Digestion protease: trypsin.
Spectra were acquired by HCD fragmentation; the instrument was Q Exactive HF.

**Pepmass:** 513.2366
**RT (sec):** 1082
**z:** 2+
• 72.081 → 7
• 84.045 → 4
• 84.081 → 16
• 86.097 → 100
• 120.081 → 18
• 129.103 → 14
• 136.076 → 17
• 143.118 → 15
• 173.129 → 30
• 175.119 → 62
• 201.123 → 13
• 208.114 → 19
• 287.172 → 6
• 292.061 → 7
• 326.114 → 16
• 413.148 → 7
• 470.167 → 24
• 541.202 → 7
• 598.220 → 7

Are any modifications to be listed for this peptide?
Yes, the peptide bears trioxidation on C10.

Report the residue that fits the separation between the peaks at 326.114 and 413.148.
It works out to 87.034, which fits serine (S) (residue mass 87.032).

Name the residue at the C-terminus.
Arginine [R].

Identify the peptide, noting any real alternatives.
LSGGLGAGSC[Trioxidation]R
Match confidence: high, 85%
Not ruled out: -

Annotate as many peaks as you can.
imm(L/I) at 86.10 | a2+ at 173.13 | y1+ at 175.12 | b2+ at 201.12 | y2+ at 326.11 | y3+ at 413.15 | y4+ at 470.17 | y5+ at 541.20 | y6+ at 598.22

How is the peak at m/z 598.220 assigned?
For m/z 598.220, the assignment is y6+: the last 6 residues (GAGSCR), charge 1+.